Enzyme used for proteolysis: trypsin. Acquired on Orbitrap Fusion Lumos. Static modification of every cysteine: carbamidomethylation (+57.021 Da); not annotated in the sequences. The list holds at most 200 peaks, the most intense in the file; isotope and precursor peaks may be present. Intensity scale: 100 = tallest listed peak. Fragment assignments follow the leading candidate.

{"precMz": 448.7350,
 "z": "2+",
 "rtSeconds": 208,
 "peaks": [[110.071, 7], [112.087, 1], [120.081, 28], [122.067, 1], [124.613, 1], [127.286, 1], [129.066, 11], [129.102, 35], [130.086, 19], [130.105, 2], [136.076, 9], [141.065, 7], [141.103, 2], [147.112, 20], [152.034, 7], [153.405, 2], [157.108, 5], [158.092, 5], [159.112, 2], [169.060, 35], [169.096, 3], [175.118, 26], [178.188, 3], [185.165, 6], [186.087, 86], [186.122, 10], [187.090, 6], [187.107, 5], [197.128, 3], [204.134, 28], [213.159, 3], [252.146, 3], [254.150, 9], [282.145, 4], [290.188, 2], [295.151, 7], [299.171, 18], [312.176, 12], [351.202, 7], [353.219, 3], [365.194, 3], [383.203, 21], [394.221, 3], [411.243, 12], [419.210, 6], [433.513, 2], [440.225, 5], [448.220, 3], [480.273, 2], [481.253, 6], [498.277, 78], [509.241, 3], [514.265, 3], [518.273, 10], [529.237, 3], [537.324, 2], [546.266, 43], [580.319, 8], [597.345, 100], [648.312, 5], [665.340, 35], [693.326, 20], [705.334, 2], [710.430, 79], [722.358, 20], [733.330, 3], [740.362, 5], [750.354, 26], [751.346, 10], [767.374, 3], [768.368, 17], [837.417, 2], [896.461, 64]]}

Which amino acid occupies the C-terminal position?
K (lysine).

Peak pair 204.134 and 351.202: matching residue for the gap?
Spacing 147.068 -> phenylalanine (F), residue mass 147.068.

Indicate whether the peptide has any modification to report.
No modifications to list.

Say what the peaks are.
- y1 +K, 147.112
- y2 +G, 204.134
- y3 +F, 351.202
- y4 +Y, 514.265
- y6 +PE, 740.362
- b3 +RPE, 383.203
- b4 +Y, 546.266
- b6 +FG, 750.354
- y1-H2O, 129.102
- y1-NH3, 130.086
- y2-H2O, 186.122
- y2-NH3, 187.107
- b3-H2O, 365.194
- b4-NH3, 529.237
- b6-NH3, 733.330
- a4, 518.273
- a6, 722.358
- prec-NH3++, 440.225
- prec, 896.461
- immonium R-NH3, 112.087
- immonium F, 120.081
- immonium Y, 136.076
- y1-H2O iso1, 130.105

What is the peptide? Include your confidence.
1. RPEYFGK	99%

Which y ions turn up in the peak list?
y1, y2, y3, y4 and y6.

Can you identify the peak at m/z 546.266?
m/z 546.266, ion b4, the first 4 residues (RPEY), charge 1+.

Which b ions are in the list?
b3, b4 and b6.